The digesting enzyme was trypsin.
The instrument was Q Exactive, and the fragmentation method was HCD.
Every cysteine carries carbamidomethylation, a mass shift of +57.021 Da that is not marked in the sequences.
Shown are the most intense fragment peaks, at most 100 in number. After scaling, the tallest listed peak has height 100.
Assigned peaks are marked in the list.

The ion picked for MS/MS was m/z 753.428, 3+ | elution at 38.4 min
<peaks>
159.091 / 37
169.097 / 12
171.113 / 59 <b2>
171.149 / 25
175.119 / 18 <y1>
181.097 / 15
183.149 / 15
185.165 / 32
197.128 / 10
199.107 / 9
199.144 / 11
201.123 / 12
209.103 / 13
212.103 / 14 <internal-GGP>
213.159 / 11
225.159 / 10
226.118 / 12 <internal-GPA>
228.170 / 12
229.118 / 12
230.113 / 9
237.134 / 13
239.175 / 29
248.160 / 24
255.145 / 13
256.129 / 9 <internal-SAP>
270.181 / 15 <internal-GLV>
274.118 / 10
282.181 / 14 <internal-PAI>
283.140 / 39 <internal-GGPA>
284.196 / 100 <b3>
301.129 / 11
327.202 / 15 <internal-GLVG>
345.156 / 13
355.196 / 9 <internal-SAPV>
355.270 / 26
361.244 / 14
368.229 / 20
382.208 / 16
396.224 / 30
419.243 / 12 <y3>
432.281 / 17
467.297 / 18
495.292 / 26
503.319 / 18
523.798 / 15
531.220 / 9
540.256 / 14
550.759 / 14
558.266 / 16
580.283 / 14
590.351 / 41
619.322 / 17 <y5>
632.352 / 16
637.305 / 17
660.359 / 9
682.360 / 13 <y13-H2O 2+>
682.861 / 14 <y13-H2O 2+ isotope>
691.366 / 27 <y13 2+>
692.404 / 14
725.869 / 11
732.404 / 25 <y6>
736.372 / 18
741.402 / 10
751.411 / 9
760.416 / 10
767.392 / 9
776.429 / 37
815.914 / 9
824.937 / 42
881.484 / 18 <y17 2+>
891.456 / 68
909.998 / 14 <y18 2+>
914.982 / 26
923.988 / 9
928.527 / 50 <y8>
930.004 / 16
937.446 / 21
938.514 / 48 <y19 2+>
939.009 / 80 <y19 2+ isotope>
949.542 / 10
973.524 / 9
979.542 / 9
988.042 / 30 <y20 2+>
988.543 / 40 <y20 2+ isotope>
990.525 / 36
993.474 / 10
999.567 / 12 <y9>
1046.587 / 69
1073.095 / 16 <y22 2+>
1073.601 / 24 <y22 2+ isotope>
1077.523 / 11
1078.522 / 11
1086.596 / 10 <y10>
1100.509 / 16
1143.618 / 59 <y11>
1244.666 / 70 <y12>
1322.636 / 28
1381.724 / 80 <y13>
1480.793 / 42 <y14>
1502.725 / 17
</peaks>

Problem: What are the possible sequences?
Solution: IGLVGGPAIVHTGSAPVIAEMIR
Posterior probability: 0.99
Competing matches: none found

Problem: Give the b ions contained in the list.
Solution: b2 and b3.

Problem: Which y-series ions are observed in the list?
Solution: y1, y3, y5, y6, y8, y9, y10, y11, y12, y13, y14, y17, y18, y19, y20 and y22.

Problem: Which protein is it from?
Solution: Ornithine cyclodeaminase (MTH_867, O26953, Methanothermobacter thermautotrophicus), residues 203 to 225.